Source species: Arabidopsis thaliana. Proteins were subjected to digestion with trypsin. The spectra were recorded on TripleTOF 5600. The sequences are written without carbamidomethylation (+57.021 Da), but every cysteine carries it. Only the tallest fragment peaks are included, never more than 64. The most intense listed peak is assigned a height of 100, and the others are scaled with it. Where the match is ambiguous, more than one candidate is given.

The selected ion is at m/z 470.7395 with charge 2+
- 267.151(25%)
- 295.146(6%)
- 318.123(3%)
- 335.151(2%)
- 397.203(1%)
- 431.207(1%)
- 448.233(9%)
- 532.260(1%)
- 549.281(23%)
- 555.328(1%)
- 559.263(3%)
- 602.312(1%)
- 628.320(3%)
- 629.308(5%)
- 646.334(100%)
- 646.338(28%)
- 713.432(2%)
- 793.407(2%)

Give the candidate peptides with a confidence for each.
FFPTLCR - almost certain

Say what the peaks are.
267.151 = a2, 295.146 = b2, 318.123 = y2-NH3, 335.151 = y2, 397.203 = y6(2+), 431.207 = y3-NH3, 448.233 = y3, 532.260 = y4-NH3, 549.281 = y4, 628.320 = y5-H2O, 629.308 = y5-NH3, 646.334 = y5, 793.407 = y6

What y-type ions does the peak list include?
y2, y3, y4, y5 and y6.

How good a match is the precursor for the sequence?
The calculated m/z is 470.7391, so the error is +0.8 ppm.

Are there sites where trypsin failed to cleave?
No missed sites.

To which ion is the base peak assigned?
What appears at m/z 646.334 is y5, namely the last 5 residues (PTLCR), charge 1+.